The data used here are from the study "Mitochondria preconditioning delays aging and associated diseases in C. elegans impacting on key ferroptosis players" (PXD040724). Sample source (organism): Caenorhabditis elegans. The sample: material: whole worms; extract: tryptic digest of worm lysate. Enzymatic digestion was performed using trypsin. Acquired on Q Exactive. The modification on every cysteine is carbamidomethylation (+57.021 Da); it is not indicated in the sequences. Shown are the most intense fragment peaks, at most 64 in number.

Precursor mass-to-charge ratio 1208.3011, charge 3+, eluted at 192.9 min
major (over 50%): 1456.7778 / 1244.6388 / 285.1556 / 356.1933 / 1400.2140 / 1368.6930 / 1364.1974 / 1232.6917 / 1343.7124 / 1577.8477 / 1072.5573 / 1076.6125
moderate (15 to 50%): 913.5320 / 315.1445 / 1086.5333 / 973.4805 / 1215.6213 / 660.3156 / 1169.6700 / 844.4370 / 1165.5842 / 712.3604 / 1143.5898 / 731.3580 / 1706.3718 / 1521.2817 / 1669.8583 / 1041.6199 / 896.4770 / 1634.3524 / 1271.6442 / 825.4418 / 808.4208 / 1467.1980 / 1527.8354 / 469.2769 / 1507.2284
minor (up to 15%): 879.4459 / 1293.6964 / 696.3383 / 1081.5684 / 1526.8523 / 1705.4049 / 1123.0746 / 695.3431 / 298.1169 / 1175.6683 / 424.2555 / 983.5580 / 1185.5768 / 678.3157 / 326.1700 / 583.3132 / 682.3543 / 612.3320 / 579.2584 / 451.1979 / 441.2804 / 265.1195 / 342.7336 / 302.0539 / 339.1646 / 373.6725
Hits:
  NVAALNELAGQIVSAGSDKNDVLVTAVELASEEAPK, 99%
Modified residues: none; Chemical formula: C155H260N42O57; Precursor mass error: +2.1 ppm; Matched intensity: 59%; Bonds covered: 19 of 35; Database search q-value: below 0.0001; Protein match: DeHydrogenases, Short chain (CELE_Y47G6A.22, Q8MXS8); Neutral mass: 3621.881 Da
Labelled peaks: {"b3": 285.1556, "b4-NH3": 339.1646, "b4": 356.1933, "a5": 441.2804, "b5": 469.2769, "b6": 583.3132, "y6": 660.3156, "b7-NH3": 695.3431, "b7": 712.3604, "y7": 731.3580, "b8-NH3": 808.4208, "b8": 825.4418, "y8": 844.4370, "b9-NH3": 879.4459, "b9": 896.4770, "y9": 973.4805, "y10": 1072.5573, "b11": 1081.5684, "y11": 1143.5898, "y23++": 1165.5842, "y12": 1244.6388, "y25++": 1271.6442, "b13": 1293.6964, "y13": 1343.7124, "y27++": 1364.1974, "y14": 1456.7778, "b17-H2O": 1577.8477, "y32++": 1634.3524, "y33++": 1669.8583, "y34++": 1705.4049}